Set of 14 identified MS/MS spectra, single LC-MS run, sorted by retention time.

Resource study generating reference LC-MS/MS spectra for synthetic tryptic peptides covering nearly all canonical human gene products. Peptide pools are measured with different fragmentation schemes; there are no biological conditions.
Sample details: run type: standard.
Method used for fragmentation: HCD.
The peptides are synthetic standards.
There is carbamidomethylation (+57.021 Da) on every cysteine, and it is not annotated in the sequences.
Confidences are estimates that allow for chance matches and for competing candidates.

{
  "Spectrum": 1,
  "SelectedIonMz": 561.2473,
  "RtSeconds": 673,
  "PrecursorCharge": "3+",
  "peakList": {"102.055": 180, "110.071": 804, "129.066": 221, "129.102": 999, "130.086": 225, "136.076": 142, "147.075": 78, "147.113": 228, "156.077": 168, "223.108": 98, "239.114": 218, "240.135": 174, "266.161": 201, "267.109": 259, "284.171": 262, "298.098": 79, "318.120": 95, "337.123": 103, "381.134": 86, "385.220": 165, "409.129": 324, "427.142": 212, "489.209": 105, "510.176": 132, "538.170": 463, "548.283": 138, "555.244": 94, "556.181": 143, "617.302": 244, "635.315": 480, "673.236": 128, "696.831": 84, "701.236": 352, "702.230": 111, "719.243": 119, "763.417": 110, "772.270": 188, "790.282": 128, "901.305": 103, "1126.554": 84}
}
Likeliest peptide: ECHEYAEKSYTHK
Estimated confidence: 0.99
Chemical formula: C72H104N20O25S
Intensity explained: 82%
Neutral mass: 1680.720 Da
Order not fixed by the main ion series: E1-C2
Identified fragments:
- a1, 102.055
- immonium H, 110.071
- y1-H2O, 129.102
- y1-NH3, 130.086
- immonium Y, 136.076
- y1, 147.113
- int(TH), 239.114
- y2-H2O, 266.161
- int(HE), 267.109
- y2, 284.171
- int(CH), 298.098
- y3, 385.220
- b3-H2O, 409.129
- b3, 427.142
- int(SYTH), 489.209
- b4-H2O, 538.170
- y4, 548.283
- parent-H2O^3, 555.244
- b4, 556.181
- y5-H2O, 617.302
- y5, 635.315
- y11^2, 696.831
- b5-H2O, 701.236
- b5, 719.243
- y6, 763.417
- b6-H2O, 772.270
- b6, 790.282
- y9, 1126.554

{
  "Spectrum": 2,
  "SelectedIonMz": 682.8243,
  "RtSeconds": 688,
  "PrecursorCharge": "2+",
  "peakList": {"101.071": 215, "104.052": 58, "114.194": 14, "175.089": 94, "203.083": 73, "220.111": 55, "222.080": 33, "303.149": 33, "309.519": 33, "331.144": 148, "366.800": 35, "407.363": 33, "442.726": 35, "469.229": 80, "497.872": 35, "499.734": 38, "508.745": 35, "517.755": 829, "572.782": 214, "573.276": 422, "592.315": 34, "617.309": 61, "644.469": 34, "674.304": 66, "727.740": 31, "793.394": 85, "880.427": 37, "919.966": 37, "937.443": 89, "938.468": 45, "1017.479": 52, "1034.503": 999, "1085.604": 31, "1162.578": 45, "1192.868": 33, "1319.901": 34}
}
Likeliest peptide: MAQPGSGCKATTR
Estimated confidence: 0.99
Chemical formula: C53H93N19O19S2
Intensity explained: 86%
Neutral mass: 1363.634 Da
Order not fixed by the main ion series: G7-R13
Identified fragments:
- immonium Q, 101.071
- immonium M, 104.052
- a2, 175.089
- b2, 203.083
- a3, 303.149
- b3, 331.144
- y9^2, 469.229
- y10-H2O^2, 508.745
- y10^2, 517.755
- y11-H2O^2, 572.782
- y11-NH3^2, 573.276
- y12^2, 617.309
- parent-NH3^2, 674.304
- y7, 793.394
- y8, 880.427
- y9, 937.443
- y10-NH3, 1017.479
- y10, 1034.503
- y11, 1162.578

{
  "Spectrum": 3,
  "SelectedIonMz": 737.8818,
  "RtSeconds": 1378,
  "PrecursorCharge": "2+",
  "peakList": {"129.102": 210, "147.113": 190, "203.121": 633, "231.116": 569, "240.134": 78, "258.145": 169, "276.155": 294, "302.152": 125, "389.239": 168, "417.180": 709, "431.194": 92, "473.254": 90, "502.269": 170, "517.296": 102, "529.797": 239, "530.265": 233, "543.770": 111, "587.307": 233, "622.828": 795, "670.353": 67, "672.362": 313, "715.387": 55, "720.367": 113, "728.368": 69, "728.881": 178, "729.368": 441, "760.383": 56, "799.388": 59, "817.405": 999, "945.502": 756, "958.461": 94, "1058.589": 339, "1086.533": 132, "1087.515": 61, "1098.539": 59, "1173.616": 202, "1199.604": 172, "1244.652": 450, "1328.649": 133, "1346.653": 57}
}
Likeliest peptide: MVADIKGNEQIEK
Estimated confidence: 0.99
Chemical formula: C62H107N17O22S
Intensity explained: 94%
Neutral mass: 1473.749 Da
Order not fixed by the main ion series: N8-E9
Identified fragments:
- y1-H2O, 129.102
- y1, 147.113
- a2, 203.121
- b2, 231.116
- y2-H2O, 258.145
- y2, 276.155
- b3, 302.152
- y3, 389.239
- b4, 417.180
- y8^2, 473.254
- a5, 502.269
- y4, 517.296
- y9^2, 529.797
- b5, 530.265
- b10^2, 543.770
- y10^2, 587.307
- y11^2, 622.828
- y12^2, 672.362
- b7, 715.387
- parent-H2O^2, 728.881
- parent-NH3^2, 729.368
- y6, 760.383
- y7-H2O, 799.388
- y7, 817.405
- y8, 945.502
- b9, 958.461
- y9, 1058.589
- b10, 1086.533
- y10, 1173.616
- b11, 1199.604
- y11, 1244.652
- b12, 1328.649

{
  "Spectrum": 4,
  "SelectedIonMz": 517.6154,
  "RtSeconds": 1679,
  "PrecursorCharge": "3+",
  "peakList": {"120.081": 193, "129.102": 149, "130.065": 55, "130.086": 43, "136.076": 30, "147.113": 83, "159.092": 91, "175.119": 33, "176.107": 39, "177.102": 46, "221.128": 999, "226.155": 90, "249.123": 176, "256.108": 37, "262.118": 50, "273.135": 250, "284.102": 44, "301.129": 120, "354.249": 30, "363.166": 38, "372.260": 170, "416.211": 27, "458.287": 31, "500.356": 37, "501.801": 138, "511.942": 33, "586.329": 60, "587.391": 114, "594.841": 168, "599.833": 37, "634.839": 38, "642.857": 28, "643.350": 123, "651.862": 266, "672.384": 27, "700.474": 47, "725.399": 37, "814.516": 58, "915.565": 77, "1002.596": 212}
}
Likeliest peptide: TFNWSTNLSKPKK
Estimated confidence: 0.99
Chemical formula: C71H111N19O20
Intensity explained: 90%
Neutral mass: 1549.824 Da
Order not fixed by the main ion series: P11-K12
Identified fragments:
- immonium F, 120.081
- y1-H2O, 129.102
- y1-NH3, 130.086
- y1, 147.113
- immonium W, 159.092
- a2, 221.128
- int(KP), 226.155
- b2, 249.123
- int(FN), 262.118
- int(NW-CO), 273.135
- int(NW), 301.129
- y3-H2O, 354.249
- b3, 363.166
- y3, 372.260
- y8^2, 458.287
- y4, 500.356
- y9^2, 501.801
- parent-NH3^3, 511.942
- y10-NH3^2, 586.329
- y5, 587.391
- y10^2, 594.841
- y11-H2O^2, 642.857
- y11-NH3^2, 643.350
- y11^2, 651.862
- y6, 700.474
- y12^2, 725.399
- y7, 814.516
- y8, 915.565
- y9, 1002.596

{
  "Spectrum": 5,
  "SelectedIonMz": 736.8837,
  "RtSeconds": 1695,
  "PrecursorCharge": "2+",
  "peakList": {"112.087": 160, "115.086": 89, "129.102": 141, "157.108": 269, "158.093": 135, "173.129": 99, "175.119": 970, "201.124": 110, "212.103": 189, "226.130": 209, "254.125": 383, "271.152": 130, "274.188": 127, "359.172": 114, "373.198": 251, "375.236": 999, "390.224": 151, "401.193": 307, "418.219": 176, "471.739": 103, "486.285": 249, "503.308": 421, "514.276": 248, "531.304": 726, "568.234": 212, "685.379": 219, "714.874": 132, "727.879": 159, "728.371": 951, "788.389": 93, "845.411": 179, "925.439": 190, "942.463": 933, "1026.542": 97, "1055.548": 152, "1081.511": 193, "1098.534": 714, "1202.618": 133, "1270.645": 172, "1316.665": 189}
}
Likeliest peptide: RNFLPGPNSDTVR
Estimated confidence: 0.99
Chemical formula: C63H101N21O20
Intensity explained: 87%
Neutral mass: 1471.753 Da
Order not fixed by the main ion series: P7-D10
Identified fragments:
- immonium R-NH3, 112.087
- y1-H2O, 157.108
- y1-NH3, 158.093
- int(TV-CO), 173.129
- y1, 175.119
- int(TV), 201.124
- int(PN), 212.103
- b2-NH3, 254.125
- b2, 271.152
- y2, 274.188
- y3, 375.236
- a3, 390.224
- b3-NH3, 401.193
- b3, 418.219
- y9^2, 471.739
- a4, 503.308
- b4-NH3, 514.276
- b4, 531.304
- int(PGPNSD), 568.234
- b6, 685.379
- parent-H2O^2, 727.879
- parent-NH3^2, 728.371
- y7, 788.389
- y8, 845.411
- y9-NH3, 925.439
- y9, 942.463
- y10, 1055.548
- b10-NH3, 1081.511
- b10, 1098.534
- y11, 1202.618
- y12, 1316.665

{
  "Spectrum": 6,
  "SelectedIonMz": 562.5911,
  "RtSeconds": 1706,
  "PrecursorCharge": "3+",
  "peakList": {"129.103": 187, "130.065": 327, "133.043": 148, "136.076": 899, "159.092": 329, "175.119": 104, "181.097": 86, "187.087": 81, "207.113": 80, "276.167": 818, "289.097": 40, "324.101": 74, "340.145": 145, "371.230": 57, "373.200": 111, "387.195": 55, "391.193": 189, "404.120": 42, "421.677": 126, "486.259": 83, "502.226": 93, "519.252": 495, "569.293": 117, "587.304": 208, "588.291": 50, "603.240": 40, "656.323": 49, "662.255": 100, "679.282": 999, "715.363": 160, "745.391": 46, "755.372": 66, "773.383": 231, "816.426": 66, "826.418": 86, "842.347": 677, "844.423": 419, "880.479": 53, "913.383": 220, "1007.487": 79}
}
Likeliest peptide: KLEDTWAYCQDTR
Estimated confidence: 0.99
Chemical formula: C72H108N20O25S
Intensity explained: 84%
Neutral mass: 1684.751 Da
Order not fixed by the main ion series: K1-E3
Identified fragments:
- immonium C(cam), 133.043
- immonium Y, 136.076
- immonium W, 159.092
- y1, 175.119
- y2, 276.167
- int(CQ), 289.097
- int(YC), 324.101
- y5^2, 340.145
- b3, 371.230
- b6^2, 387.195
- y3, 391.193
- y6^2, 421.677
- b4, 486.259
- y4-NH3, 502.226
- y4, 519.252
- b5-H2O, 569.293
- b5, 587.304
- y5-NH3, 662.255
- y5, 679.282
- a6, 745.391
- b6-H2O, 755.372
- b6, 773.383
- a7, 816.426
- y6, 842.347
- b7, 844.423
- y7, 913.383
- b8, 1007.487

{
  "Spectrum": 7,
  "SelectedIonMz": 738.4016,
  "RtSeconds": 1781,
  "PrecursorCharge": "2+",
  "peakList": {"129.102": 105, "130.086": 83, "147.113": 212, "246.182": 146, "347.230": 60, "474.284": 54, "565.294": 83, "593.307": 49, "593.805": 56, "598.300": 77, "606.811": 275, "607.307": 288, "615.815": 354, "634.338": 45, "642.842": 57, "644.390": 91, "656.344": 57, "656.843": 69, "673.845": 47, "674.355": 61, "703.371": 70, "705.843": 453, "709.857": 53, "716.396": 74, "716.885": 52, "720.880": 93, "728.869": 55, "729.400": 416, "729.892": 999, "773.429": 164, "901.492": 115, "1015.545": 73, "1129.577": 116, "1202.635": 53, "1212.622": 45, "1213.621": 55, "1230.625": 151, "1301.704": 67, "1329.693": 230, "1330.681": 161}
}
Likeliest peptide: RIGFGLEQNNTVK
Estimated confidence: 0.99
Chemical formula: C64H106N20O20
Intensity explained: 76%
Neutral mass: 1474.789 Da
Order not fixed by the main ion series: R1-F4, G5-L6
Identified fragments:
- y1-H2O, 129.102
- y1-NH3, 130.086
- y1, 147.113
- y2, 246.182
- y3, 347.230
- b4, 474.284
- b10^2, 565.294
- b11-H2O^2, 606.811
- b11-NH3^2, 607.307
- b11^2, 615.815
- b6, 644.390
- b12-H2O^2, 656.344
- b12-NH3^2, 656.843
- y6, 703.371
- parent-H2O^2, 729.400
- parent-NH3^2, 729.892
- b7, 773.429
- b8, 901.492
- b10, 1129.577
- a11, 1202.635
- b11-H2O, 1212.622
- b11-H2O M+1, 1213.621
- b11, 1230.625
- a12, 1301.704
- b12, 1329.693

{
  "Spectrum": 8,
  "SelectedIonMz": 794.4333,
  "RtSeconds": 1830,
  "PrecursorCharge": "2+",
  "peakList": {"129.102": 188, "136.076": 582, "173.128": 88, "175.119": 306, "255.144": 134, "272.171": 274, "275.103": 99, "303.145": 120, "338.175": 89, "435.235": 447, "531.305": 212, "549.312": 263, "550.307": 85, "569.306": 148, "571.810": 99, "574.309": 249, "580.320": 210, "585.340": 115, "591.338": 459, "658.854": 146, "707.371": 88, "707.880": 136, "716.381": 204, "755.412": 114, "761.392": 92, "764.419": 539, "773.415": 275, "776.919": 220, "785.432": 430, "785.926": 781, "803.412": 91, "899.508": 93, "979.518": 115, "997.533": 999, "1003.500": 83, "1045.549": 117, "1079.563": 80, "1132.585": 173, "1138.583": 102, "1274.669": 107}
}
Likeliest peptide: ISLDRSIPDYRPR
Estimated confidence: 0.99
Chemical formula: C69H114N22O21
Intensity explained: 58%
Neutral mass: 1586.852 Da
Order not fixed by the main ion series: I1-L3, S6-I7, P8-D9, Y10-R11
Identified fragments:
- immonium Y, 136.076
- a2, 173.128
- y1, 175.119
- y2-NH3, 255.144
- y2, 272.171
- y9-NH3^2, 571.810
- y4-NH3, 574.309
- y9^2, 580.320
- b5, 585.340
- y4, 591.338
- b11^2, 658.854
- b12^2, 707.371
- parent-H2O^2, 785.432
- parent-NH3^2, 785.926
- y6, 803.412
- b9-H2O, 979.518
- b9, 997.533
- y10, 1274.669

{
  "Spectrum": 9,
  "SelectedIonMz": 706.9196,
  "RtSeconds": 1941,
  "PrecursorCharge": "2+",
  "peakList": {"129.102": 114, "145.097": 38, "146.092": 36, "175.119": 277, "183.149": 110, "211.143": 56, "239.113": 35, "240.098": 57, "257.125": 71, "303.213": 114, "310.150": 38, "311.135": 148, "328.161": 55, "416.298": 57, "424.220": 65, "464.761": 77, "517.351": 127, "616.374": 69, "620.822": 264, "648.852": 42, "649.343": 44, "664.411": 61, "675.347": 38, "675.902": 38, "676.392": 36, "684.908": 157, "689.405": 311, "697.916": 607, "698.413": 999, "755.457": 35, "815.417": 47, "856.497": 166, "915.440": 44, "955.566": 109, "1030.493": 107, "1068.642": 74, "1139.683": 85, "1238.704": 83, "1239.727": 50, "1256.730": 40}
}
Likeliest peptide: QQALVTRVATLGR
Estimated confidence: 0.90
Chemical formula: C60H109N21O18
Intensity explained: 60%
Neutral mass: 1411.825 Da
Order not fixed by the main ion series: L4-R7, V8-G12
Identified fragments:
- y1, 175.119
- b2-H2O, 239.113
- b2-NH3, 240.098
- b2, 257.125
- b3-H2O, 310.150
- b3-NH3, 311.135
- b3, 328.161
- b4-NH3, 424.220
- y6, 616.374
- parent-H2O^2, 697.916
- parent-NH3^2, 698.413
- y7-NH3, 755.457
- y8-NH3, 856.497
- y9-NH3, 955.566
- y10-NH3, 1068.642
- y11-NH3, 1139.683
- b12, 1238.704

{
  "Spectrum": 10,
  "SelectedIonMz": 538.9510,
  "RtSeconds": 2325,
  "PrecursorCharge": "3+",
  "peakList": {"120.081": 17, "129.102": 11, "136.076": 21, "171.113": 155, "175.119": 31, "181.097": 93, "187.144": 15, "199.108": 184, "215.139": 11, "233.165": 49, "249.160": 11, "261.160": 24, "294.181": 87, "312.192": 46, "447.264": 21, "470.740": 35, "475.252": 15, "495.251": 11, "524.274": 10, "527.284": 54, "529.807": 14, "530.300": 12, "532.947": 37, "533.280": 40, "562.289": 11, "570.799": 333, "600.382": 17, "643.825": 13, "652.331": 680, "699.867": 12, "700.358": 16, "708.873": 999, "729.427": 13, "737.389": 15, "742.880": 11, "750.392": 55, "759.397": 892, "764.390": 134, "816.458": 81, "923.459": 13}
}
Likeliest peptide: PTLYSIYNANFRR
Estimated confidence: 0.99
Chemical formula: C74H111N21O20
Intensity explained: 90%
Neutral mass: 1613.831 Da
Order not fixed by the main ion series: Y7-R12
Identified fragments:
- immonium F, 120.081
- immonium Y, 136.076
- a2, 171.113
- y1, 175.119
- b2-H2O, 181.097
- int(TL-CO), 187.144
- b2, 199.108
- int(TL), 215.139
- b3-H2O, 294.181
- b3, 312.192
- a4, 447.264
- y7^2, 470.740
- b4, 475.252
- y8^2, 527.284
- parent-H2O^3, 532.947
- parent-NH3^3, 533.280
- b5, 562.289
- y9^2, 570.799
- y10^2, 652.331
- y11-H2O^2, 699.867
- y11-NH3^2, 700.358
- y11^2, 708.873
- y12-H2O^2, 750.392
- y12^2, 759.397

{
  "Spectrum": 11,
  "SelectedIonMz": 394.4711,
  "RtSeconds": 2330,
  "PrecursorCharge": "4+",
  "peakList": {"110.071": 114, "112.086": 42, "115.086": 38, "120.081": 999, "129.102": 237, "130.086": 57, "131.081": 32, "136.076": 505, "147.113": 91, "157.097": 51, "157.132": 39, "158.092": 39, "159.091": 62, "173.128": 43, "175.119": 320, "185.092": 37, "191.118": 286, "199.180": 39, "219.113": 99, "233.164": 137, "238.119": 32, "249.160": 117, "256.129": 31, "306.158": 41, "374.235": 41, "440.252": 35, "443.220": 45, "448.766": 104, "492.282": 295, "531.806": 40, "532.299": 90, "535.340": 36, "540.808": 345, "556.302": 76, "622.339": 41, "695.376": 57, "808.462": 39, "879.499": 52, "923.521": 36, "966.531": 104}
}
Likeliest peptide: AFIYPSALRIHMR
Estimated confidence: 0.99
Chemical formula: C73H115N21O16S
Intensity explained: 80%
Neutral mass: 1573.855 Da
Order not fixed by the main ion series: A1-F2, A7-R9
Identified fragments:
- immonium H, 110.071
- immonium R-NH3, 112.086
- immonium F, 120.081
- immonium Y, 136.076
- int(PS-CO), 157.097
- y1-NH3, 158.092
- y1, 175.119
- int(PS), 185.092
- a2, 191.118
- b2, 219.113
- int(PSA-H2O), 238.119
- int(PSA), 256.129
- y2, 306.158
- y7-NH3^2, 440.252
- y3, 443.220
- y7^2, 448.766
- y8^2, 492.282
- y9-H2O^2, 531.806
- y9-NH3^2, 532.299
- y9^2, 540.808
- y4, 556.302
- y10^2, 622.339
- y5-NH3, 695.376
- y6-NH3, 808.462
- y7-NH3, 879.499
- y8-NH3, 966.531

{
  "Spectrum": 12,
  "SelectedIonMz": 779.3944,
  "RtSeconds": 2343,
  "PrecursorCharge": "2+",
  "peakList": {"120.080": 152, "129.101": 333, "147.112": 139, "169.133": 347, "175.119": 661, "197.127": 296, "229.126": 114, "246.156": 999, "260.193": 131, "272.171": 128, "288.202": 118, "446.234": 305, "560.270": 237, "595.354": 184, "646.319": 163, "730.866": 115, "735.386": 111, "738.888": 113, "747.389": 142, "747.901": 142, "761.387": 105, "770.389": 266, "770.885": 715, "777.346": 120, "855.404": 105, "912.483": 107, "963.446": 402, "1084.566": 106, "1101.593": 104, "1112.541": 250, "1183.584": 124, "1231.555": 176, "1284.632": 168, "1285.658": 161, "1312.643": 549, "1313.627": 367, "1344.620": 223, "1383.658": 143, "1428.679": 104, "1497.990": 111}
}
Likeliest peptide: PVLERWMAEAEAR
Estimated confidence: 0.99
Chemical formula: C68H108N20O20S
Intensity explained: 71%
Neutral mass: 1556.774 Da
Order not fixed by the main ion series: L3-E4, A8-E9
Identified fragments:
- a2, 169.133
- y1, 175.119
- b2, 197.127
- y2-NH3, 229.126
- y2, 246.156
- y4, 446.234
- y9^2, 560.270
- b5, 595.354
- y6, 646.319
- y12^2, 730.866
- parent-H2O^2, 770.389
- parent-NH3^2, 770.885
- y7, 777.346
- b7, 912.483
- y8, 963.446
- b9, 1112.541
- b10, 1183.584
- y10-NH3, 1231.555
- a11, 1284.632
- b11, 1312.643
- y11-NH3, 1344.620
- b12, 1383.658

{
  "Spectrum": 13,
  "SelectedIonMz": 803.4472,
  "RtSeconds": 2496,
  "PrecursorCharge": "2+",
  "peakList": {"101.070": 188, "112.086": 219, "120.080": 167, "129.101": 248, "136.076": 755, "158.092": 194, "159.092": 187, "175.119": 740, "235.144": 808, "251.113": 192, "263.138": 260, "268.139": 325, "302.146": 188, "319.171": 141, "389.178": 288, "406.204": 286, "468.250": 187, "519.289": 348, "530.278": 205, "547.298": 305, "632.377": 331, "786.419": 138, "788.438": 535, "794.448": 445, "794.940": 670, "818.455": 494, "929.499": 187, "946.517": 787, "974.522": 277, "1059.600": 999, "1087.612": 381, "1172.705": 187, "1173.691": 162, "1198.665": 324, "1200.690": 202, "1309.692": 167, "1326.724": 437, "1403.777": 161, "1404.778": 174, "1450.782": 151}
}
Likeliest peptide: YVQRLQWLLSGSR
Estimated confidence: 0.99
Chemical formula: C73H116N22O19
Intensity explained: 83%
Neutral mass: 1604.880 Da
Order not fixed by the main ion series: Y1-V2, Q3-R4, G11-S12
Identified fragments:
- immonium Q, 101.070
- immonium R-NH3, 112.086
- immonium Y, 136.076
- y1-NH3, 158.092
- immonium W, 159.092
- y1, 175.119
- a2, 235.144
- b2, 263.138
- y3-NH3, 302.146
- y3, 319.171
- y4-NH3, 389.178
- y4, 406.204
- y5, 519.289
- b4-NH3, 530.278
- b4, 547.298
- y6, 632.377
- b6, 788.438
- parent-H2O^2, 794.448
- parent-NH3^2, 794.940
- y7, 818.455
- y8-NH3, 929.499
- y8, 946.517
- b7, 974.522
- y9, 1059.600
- b8, 1087.612
- y10-NH3, 1198.665
- b9, 1200.690
- b11-H2O, 1326.724

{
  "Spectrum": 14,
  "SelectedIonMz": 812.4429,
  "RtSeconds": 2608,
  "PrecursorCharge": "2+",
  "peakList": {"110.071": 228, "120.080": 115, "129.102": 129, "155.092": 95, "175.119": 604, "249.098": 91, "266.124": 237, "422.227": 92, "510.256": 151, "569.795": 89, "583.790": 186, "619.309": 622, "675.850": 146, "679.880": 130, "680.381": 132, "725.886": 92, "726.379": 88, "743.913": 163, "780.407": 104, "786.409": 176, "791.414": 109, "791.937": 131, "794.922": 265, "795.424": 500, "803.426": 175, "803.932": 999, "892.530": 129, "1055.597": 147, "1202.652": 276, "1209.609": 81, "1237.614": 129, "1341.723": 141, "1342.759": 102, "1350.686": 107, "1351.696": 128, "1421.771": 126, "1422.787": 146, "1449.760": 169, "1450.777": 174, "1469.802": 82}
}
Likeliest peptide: HQRFYSSLFALVR
Estimated confidence: 0.99
Chemical formula: C76H114N22O18
Intensity explained: 72%
Neutral mass: 1622.871 Da
Order not fixed by the main ion series: S6-L8
Identified fragments:
- immonium H, 110.071
- immonium F, 120.080
- y1, 175.119
- b2-NH3, 249.098
- b2, 266.124
- b3, 422.227
- b8^2, 510.256
- b9^2, 583.790
- b10^2, 619.309
- b11^2, 675.850
- y11^2, 679.880
- y11^2 M+1, 680.381
- y12^2, 743.913
- parent-H2O^2, 803.426
- parent-NH3^2, 803.932
- y8, 892.530
- y9, 1055.597
- y10, 1202.652
- a10, 1209.609
- b10, 1237.614
- y11-NH3, 1341.723
- b11, 1350.686
- b11 M+1, 1351.696
- a12, 1421.771
- b12, 1449.760
- y12-NH3, 1469.802